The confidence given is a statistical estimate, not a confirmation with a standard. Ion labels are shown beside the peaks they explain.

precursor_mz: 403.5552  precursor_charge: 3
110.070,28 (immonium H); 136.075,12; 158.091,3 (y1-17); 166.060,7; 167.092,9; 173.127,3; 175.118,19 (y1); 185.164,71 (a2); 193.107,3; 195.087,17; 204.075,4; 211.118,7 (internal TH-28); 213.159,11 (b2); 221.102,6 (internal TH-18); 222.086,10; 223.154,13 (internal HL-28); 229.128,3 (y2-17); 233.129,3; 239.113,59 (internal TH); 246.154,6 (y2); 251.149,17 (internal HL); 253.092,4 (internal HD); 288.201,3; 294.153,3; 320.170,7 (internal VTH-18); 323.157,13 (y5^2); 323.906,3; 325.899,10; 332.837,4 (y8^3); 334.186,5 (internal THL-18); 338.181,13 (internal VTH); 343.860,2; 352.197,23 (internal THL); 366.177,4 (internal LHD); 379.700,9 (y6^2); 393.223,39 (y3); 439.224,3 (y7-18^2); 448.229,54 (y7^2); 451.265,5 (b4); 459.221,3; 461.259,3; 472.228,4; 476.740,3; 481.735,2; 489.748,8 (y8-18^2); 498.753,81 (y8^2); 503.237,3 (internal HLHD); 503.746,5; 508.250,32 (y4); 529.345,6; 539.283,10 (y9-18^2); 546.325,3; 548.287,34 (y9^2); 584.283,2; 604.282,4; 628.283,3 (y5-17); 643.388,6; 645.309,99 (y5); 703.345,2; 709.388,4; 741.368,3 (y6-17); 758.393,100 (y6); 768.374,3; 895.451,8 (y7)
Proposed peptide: LVTHLHDFAR
Match probability: 99%
Could also be: none
Mods: none; Calculated mass: 1207.6462 Da; Precursor mass error: -2.0 ppm; Explained intensity: 85%; Bonds covered: 9 of 9; Neutral mass: 1207.644 Da; Stretches of unproven order: none

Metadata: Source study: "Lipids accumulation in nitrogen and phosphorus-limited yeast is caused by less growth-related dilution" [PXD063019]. Organisms in this study: Yarrowia lipolytica and Rhodotorula toruloides. Recorded for this sample: strain: IFO0880; material: cells; method: label-free data-dependent acquisition, Orbitrap Fusion Lumos. Proteins were proteolysed with trypsin. Fragmentation = HCD.